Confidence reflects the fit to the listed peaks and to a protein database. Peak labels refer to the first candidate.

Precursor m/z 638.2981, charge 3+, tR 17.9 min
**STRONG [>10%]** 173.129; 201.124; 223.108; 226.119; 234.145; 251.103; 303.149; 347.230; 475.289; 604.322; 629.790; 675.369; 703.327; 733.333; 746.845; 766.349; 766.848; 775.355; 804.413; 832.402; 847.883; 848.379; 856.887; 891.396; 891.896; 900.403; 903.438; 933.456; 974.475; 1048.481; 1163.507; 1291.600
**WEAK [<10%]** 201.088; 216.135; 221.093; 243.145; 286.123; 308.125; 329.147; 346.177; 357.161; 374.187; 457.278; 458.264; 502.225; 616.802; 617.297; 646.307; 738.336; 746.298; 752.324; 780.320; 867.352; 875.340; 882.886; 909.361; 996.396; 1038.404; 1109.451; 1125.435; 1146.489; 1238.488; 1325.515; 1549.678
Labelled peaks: y2 +SK at 234.145, y3 +L at 347.230, y4 +Q at 475.289, y6 +AE at 675.369, y7 +E at 804.413, y8 +E at 933.456, y9 +D at 1048.481, y10 +D at 1163.507, y11 +K at 1291.600, y11^2 at 646.307, y12^2 +N at 703.327, y13^2 +S at 746.845, y14^2 +G at 775.355, y15^2 +Y at 856.887, y16^2 +S at 900.403, b2 +IS at 201.124, y2-H2O at 216.135, y4-H2O at 457.278, y4-NH3 at 458.264, y10-NH3 at 1146.489, y13-NH3^2 at 738.336, y14-H2O^2 at 766.349, y14-NH3^2 at 766.848, y15-H2O^2 at 847.883, y16-H2O^2 at 891.396, y16-NH3^2 at 891.896, b3-H2O at 346.177, b8-NH3 at 848.379, a2 at 173.129, EA internal at 201.088, YG internal at 221.093, SY-CO internal at 223.108, NK internal at 243.145, SY internal at 251.103, SYG internal at 308.125, AEQ internal at 329.147
Matches: {"ISYGSNKDDEEAEQLSK": 0.99}
Modifications: none
Share of listed intensity explained: 72%
Cleavages seen: 14 of 16
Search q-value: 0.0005
Neutral mass: 1911.872 Da
Cleavage: one end was not made by the enzyme
Residues the ladder does not order: A12-E13, S16-K17

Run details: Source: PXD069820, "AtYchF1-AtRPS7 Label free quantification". The sample is from Arabidopsis thaliana. Experimental condition: material: whole seedlings; time: 11 days old. The proteins were cleaved with trypsin. Acquisition: HCD on Orbitrap Fusion Lumos.